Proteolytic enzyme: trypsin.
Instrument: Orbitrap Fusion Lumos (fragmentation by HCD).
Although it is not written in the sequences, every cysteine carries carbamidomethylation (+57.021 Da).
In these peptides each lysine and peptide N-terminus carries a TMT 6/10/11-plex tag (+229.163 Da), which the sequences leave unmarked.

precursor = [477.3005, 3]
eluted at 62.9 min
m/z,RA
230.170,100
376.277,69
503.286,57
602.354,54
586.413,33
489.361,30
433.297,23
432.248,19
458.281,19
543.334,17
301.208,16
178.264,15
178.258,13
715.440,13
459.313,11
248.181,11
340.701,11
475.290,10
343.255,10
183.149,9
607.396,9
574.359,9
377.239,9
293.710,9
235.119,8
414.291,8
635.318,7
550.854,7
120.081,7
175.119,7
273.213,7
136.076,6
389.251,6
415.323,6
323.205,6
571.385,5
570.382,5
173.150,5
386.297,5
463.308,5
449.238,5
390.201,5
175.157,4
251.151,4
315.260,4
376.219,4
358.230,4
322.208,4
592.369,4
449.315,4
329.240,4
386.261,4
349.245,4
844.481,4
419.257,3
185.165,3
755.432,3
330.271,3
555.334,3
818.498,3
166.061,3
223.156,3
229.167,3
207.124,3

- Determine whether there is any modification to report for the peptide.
  None to report.

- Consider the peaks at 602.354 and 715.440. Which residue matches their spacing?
  The match is leucine or isoleucine (L/I): gap 113.086, residue mass 113.084.

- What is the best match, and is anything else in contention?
  AMAVLEPLK, almost certain, 99%

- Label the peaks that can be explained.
  m/z 230.170: whole tag
m/z 273.213: a1
m/z 293.710: y3²⁺
m/z 301.208: b1
m/z 358.230: y4²⁺
m/z 376.277: y1
m/z 432.248: b2
m/z 475.290: a3
m/z 489.361: y2
m/z 503.286: b3
m/z 574.359: a4
m/z 586.413: y3
m/z 602.354: b4
m/z 715.440: b5
m/z 844.481: b6

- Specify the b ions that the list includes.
  b1, b2, b3, b4, b5 and b6.

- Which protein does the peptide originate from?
  Glutamine--tRNA ligase (H671_4g13282, A0A061I7C5), residues 601 to 609 (shared; other genes: 1).

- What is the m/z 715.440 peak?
  m/z 715.440 is assigned as b5, that is, the first 5 residues (AMAVL), charge 1+.

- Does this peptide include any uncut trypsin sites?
  No missed sites.